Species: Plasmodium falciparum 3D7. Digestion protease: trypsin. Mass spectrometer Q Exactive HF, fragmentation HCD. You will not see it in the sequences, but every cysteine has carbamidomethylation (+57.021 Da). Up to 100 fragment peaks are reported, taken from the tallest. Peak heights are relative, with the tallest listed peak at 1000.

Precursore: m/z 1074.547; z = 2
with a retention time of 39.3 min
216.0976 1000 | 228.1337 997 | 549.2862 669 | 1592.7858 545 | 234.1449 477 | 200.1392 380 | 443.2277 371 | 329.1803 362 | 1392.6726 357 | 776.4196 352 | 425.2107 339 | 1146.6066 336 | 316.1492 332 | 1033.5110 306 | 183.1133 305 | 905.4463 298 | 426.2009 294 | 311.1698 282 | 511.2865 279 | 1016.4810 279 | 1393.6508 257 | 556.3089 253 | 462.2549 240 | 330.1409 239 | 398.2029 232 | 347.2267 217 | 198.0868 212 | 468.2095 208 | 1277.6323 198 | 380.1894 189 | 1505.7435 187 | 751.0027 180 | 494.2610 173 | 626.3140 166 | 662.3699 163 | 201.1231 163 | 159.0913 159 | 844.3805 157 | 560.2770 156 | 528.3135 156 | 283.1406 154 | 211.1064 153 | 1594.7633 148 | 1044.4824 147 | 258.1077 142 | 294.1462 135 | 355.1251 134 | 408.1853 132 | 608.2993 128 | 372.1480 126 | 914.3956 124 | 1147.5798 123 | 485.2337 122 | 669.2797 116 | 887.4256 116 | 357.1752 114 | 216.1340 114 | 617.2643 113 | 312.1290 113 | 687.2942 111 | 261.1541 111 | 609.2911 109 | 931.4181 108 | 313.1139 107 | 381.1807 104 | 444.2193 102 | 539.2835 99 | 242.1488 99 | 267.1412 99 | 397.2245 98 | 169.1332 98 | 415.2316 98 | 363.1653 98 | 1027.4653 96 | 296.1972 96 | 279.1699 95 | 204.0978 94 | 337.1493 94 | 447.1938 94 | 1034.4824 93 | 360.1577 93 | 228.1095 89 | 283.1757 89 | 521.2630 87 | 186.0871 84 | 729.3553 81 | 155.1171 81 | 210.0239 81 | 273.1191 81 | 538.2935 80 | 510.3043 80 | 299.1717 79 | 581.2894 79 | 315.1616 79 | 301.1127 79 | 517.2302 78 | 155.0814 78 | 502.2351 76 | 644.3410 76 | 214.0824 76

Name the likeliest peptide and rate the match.
LNTNISLDMLQENISDISK
Match confidence: 99%
Alternatives: n/a

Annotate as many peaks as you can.
- 216.10: internal-NT
- 228.13: b2
- 549.29: y5
- 1592.79: y14
- 234.14: y2
- 200.14: a2
- 443.23: b4
- 329.18: b3
- 1392.67: y12
- 776.42: y7
- 425.21: b4-H2O
- 1146.61: y10
- 316.15: internal-SLD
- 1033.51: y9
- 183.11: internal-IS-H2O
- 905.45: y8
- 426.20: b4-NH3
- 311.17: b3-H2O
- 1016.48: y9-NH3
- 556.31: b5
- 462.25: y4
- 330.14: internal-NTN
- 347.23: y3
- 198.09: internal-NT-H2O
- 1277.63: y11
- 1505.74: y13
- 626.31: b6-NH3
- 662.37: y6
- 201.12: internal-IS
- 528.31: a5
- 211.11: b2-NH3
- 258.11: internal-QE
- 372.15: internal-QEN
- 485.23: internal-LQEN
- 357.18: internal-ENI
- 216.13: y2-H2O
- 312.13: internal-NTN-H2O
- 539.28: b5-NH3
- 242.15: internal-LQ
- 415.23: a4
- 360.16: internal-LDM
- 538.29: b5-H2O
- 502.24: internal-MLQE

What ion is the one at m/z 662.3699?
At m/z 662.3699 the ion is y6, which denotes the last 6 residues (ISDISK), charge 1+.

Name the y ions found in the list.
y2, y3, y4, y5, y6, y7, y8, y9, y10, y11, y12, y13 and y14.

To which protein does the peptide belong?
ATP-dependent RNA helicase DHR1, putative (PF3D7_1302700, Q8IET8), residues 1303 to 1321.